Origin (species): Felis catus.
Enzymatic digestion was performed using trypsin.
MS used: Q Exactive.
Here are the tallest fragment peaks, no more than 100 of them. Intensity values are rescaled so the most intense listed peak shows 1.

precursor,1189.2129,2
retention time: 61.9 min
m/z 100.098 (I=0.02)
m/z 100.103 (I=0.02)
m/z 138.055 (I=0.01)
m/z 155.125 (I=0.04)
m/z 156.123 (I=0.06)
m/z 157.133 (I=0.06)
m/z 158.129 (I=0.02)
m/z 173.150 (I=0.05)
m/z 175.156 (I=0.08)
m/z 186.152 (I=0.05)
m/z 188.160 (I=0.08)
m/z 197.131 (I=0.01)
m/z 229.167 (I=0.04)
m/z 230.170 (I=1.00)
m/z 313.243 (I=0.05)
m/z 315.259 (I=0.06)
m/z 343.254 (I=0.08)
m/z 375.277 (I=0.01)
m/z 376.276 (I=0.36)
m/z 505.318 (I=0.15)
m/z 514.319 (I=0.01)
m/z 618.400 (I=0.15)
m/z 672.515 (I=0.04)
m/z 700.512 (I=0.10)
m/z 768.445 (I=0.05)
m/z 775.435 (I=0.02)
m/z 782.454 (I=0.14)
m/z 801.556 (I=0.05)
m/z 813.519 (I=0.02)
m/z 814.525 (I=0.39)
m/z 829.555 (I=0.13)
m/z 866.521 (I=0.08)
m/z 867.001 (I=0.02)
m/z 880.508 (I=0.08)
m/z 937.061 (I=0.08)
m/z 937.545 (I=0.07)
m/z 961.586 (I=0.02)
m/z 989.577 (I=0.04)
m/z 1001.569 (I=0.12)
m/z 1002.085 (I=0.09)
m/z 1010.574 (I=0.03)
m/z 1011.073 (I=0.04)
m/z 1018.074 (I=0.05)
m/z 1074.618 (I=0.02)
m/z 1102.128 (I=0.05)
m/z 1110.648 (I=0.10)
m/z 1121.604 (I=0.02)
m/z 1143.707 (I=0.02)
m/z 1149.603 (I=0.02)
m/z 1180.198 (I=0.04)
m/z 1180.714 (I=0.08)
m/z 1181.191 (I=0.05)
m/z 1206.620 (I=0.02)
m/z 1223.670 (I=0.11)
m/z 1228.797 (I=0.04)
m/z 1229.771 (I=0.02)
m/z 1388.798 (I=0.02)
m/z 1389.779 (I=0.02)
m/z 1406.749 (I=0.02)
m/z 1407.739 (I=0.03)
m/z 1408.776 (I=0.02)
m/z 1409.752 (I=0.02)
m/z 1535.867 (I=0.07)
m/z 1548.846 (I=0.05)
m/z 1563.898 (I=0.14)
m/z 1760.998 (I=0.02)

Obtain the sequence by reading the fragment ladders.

At charge 2+, a precursor m/z of 1189.2129 gives a neutral mass of 2376.411 Da.

From the C-terminus, the y series, with water plus one proton (19.018) as its origin:
y1 376.276: +357.258 = K(+229.16)
y2 505.318: +129.042 = E
y3 618.400: +113.082 = L/I
y5 814.525: +196.125 = possibly P + V (order not shown)
y7 1228.797: +414.272 = possibly G + K(+229.16) (order not shown)
y9 1548.846: +320.049 = possibly C(+57.02) + C(+57.02)
The last y ion falls 828.57 short of MH+, which corresponds to a gap that this step does not resolve

The b ions, taken from the N-terminus, build up from a proton (1.007):
b1 343.254: +342.247 = L/I with the terminal +229.16
b2 700.512: +357.258 = K(+229.16)
b3 829.555: +129.043 = E
b4 989.577: +160.022 = C(+57.02)
b5 1149.603: +160.026 = C(+57.02)
b6 1206.620: +57.017 = G

b 1206.620 plus y 814.525 differs from the neutral mass plus two protons by 357.28 = K(+229.16)

So far the sequence reads [TMT6plex]-LK[TMT6plex]EC[Carbamidomethyl]C[Carbamidomethyl]GK[TMT6plex][gap 196.125]LEK[TMT6plex], with masses in place of the unread parts. Mass does not tell L from I, so L stands for either.

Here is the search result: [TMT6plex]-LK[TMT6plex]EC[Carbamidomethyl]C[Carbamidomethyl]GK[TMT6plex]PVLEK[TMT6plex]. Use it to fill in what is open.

196.125 = PV (calculated 196.121)
The peptide's calculated mass is 2376.404 Da.

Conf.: firm, 99%
Peak identities: 376.276 -> y1 +K[TMT6plex]; 505.318 -> y2 +E; 618.400 -> y3 +L; 814.525 -> y5 +PV; 1228.797 -> y7 +GK[TMT6plex]; 1548.846 -> y9 +C[Carbamidomethyl]C[Carbamidomethyl]; 1018.074 -> y11(2+) +K[TMT6plex]E; 343.254 -> b1 +[TMT6plex]-L; 700.512 -> b2 +K[TMT6plex]; 829.555 -> b3 +E; 989.577 -> b4 +C[Carbamidomethyl]; 1149.603 -> b5 +C[Carbamidomethyl]; 1206.620 -> b6 +G; 1563.898 -> b7 +K[TMT6plex]; 782.454 -> b7(2+); 880.508 -> b9(2+) +PV; 937.061 -> b10(2+) +L; 1001.569 -> b11(2+) +E; 315.259 -> a1; 672.515 -> a2; 801.556 -> a3; 961.586 -> a4; 1180.198 -> parent-H2O(2+); 1180.714 -> parent-NH3(2+); 230.170 -> intact tag